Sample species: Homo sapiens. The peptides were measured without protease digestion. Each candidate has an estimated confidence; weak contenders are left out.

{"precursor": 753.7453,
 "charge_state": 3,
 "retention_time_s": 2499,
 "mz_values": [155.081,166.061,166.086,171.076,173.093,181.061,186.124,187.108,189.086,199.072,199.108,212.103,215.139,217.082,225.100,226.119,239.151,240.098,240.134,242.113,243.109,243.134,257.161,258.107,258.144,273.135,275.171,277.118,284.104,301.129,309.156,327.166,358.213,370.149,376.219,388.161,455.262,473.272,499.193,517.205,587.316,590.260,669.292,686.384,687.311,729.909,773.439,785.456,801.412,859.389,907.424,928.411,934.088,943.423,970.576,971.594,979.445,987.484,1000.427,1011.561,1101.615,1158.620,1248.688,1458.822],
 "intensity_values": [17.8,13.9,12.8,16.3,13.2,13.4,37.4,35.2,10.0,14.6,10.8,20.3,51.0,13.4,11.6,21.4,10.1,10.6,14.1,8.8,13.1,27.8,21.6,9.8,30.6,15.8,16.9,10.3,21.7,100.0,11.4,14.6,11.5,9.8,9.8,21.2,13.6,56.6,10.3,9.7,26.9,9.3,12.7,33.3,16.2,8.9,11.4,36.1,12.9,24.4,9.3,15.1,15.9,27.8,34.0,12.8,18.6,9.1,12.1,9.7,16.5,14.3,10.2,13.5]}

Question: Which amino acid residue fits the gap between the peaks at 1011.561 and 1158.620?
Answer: Gap of 147.059 observed, consistent with residue mass 147.068 for phenylalanine (F).

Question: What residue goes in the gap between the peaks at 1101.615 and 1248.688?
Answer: The separation is 147.073, consistent with phenylalanine (F) at residue mass 147.068.

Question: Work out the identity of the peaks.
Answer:
ion	m/z
a2+	215.139
b2+	243.134
y2-H2O+	257.161
y2-NH3+	258.144
y2+	275.171
internal PTQ-H2O	309.156
internal PTQ	327.166
y3-H2O+	358.213
y3+	376.219
y4-H2O+	455.262
y4+	473.272
y5+	587.316
y6+	686.384
y13++	729.909
y14++	773.439
y7+	785.456
b7+	801.412
y9+	970.576
b9+	1011.561
y10+	1101.615
b10+	1158.620
y11+	1248.688
y13+	1458.822

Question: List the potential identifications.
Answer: IEQNTKSPLFMGKVVNPTQK (99%)

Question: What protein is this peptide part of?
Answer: Alpha-1-antitrypsin (SERPINA1, P01009), residues 399 to 418.

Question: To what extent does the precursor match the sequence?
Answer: Calculated m/z 753.7437 implies an error of +2.1 ppm.

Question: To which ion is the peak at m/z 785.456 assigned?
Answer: m/z 785.456 is due to y7+, that is, the last 7 residues (VVNPTQK), charge 1+.